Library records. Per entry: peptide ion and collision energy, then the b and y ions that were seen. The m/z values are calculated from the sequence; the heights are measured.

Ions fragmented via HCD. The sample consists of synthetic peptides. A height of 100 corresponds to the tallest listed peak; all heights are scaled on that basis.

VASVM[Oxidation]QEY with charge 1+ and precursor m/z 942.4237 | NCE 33
171.1128	55	b2
182.0812	94	y1
258.1448	95	b3
357.2133	46	b4
439.1823	61	y3
504.2487	62	b5
586.2177	100	y4
632.3073	20	b6

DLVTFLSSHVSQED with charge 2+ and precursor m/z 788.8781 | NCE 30
134.0448	10	y1
229.1183	100	b2
263.0874	9	y2
328.1867	34	b3
429.2344	25	b4
576.3028	12	b5
714.3053	13	y6
801.3373	13	y7
888.3694	35	y8
1001.4534	32	y9
1099.5782	12	b10
1148.5219	18	y10
1249.5696	28	y11

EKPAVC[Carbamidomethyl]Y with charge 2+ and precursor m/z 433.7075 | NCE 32
182.0812	100	y1
258.1448	20	b2
342.1118	68	y2
426.2347	8	b4
441.1802	4	y3
525.3031	20	b5
609.2701	6	y5
685.3338	5	b6
737.3651	2	y6

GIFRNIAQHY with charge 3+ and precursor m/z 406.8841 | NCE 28
171.1128	8	b2
182.0812	3	y1
319.1401	26	y2
447.1987	3	y3
451.2356	4	y7++
474.2823	2	b4
518.2358	16	y4
524.7698	100	y8++
588.3253	11	b5
701.4093	2	b6
745.3628	2	y6

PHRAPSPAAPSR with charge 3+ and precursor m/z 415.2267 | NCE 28
175.1190	22	y1
180.1055	9	y3++
235.1190	10	b2
299.6690	64	y6++
323.6746	31	b6++
359.2037	34	y3
372.2010	12	b7++
407.7196	25	b8++
430.2408	30	y4
443.2381	16	b9++
501.2780	36	y5
505.2805	24	y10++
573.8100	100	y11++
598.3307	33	y6
646.3420	12	b6
685.3628	8	y7

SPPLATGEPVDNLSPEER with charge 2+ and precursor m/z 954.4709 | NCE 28
175.1190	5	y1
185.0921	26	b2
282.1448	20	b3
304.1616	7	y2
395.2289	26	b4
466.2660	42	b5
530.2569	34	y4
567.3137	20	b6
578.2856	2	y10++
617.2889	22	y5
624.3351	8	b7
730.3730	4	y6
753.3777	53	b8
757.3601	3	y14++
844.4159	20	y7
850.4305	1	b9
862.4285	33	y16++
910.9549	46	y17++
949.4989	4	b10
959.4429	11	y8
1058.5112	2	y9
1064.5259	5	b11
1155.5641	100	y10
1178.5688	2	b12
1284.6067	11	y11
1291.6528	5	b13
1341.6281	36	y12
1378.6849	6	b14
1442.6758	34	y13
1513.7129	18	y14
1626.7970	3	y15
1723.8497	14	y16

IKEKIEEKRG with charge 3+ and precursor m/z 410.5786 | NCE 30
232.1404	2	y2
242.1863	2	b2
360.2354	12	y3
366.2060	4	y6++
371.2289	5	b3
430.2534	16	y7++
489.2780	11	y4
494.7747	42	y8++
499.3239	2	b4
558.8222	100	y9++
618.3206	22	y5
731.4046	20	y6
859.4996	10	y7
988.5422	7	y8

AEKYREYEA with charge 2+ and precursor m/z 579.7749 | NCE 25
201.0870	30	b2
219.0975	5	y2
329.1819	3	b3
382.1609	3	y3
389.1981	2	b6++
470.7298	17	b7++
479.7351	68	y7++
492.2453	4	b4
535.2511	100	b8++
544.2563	34	y8++
648.3464	3	b5
667.3046	10	y5
777.3890	8	b6
830.3679	40	y6
940.4523	18	b7
958.4629	26	y7
1069.4949	4	b8
1087.5055	2	y8

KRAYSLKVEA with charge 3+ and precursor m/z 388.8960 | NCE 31
219.0975	13	y2
260.1555	10	b4++
285.2033	7	b2
318.1660	13	y3
356.2405	7	b3
360.2136	37	b6++
424.2610	43	b7++
446.2609	73	y4
473.7953	40	b8++
518.7929	17	y9++
519.3038	20	b4
538.3166	23	b9++
559.3450	30	y5
606.3358	17	b5
646.3770	23	y6
719.4199	100	b6
847.5148	17	b7

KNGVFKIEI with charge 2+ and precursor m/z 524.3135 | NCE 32
132.1019	100	y1
261.1445	28	y2
374.2286	9	y3
394.2449	11	b7++
399.2350	15	b4
458.7662	43	b8++
502.3235	21	y4
546.3035	47	b5
649.3920	38	y5
674.3984	66	b6
787.4825	40	b7
805.4818	23	y7
916.5251	11	b8
919.5247	55	y8

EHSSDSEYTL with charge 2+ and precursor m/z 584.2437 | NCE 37
132.1019	55	y1
233.1496	92	y2
267.1088	100	b2
322.1195	3	b6++
354.1408	25	b3
441.1729	5	b4
556.1998	27	b5
643.2318	31	b6
772.2744	79	b7
935.3377	20	b8

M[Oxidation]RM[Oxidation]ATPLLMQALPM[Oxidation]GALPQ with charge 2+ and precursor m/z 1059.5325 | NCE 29
147.0764	10	y1
244.1292	100	y2
357.2133	10	y3
522.2163	1	b4
539.2663	2	b9++
603.2956	6	b10++
623.2640	10	b5
638.8141	15	b11++
695.3562	3	b12++
729.3600	32	y7
817.4003	1	b14++
833.4008	4	b7
842.4440	3	y8
845.9110	2	b15++
881.4296	7	b16++
937.9716	2	b17++
946.4849	7	b8
1077.5254	6	b9
1205.5840	4	b10
1276.6211	5	b11
1389.7051	42	b12
1761.8518	3	b16
1874.9359	14	b17

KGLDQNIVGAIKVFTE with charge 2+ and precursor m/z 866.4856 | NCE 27
249.1081	12	y2
396.1765	6	y3
414.2347	19	b4
623.3399	19	y5
668.9010	100	b13++
736.4240	6	y6
742.4352	50	b14++
769.4203	19	b7
792.9590	19	b15++
864.4825	12	y8
868.4887	31	b8
963.5510	6	y9
996.5472	25	b10
1109.6313	50	b11
1237.7263	6	b12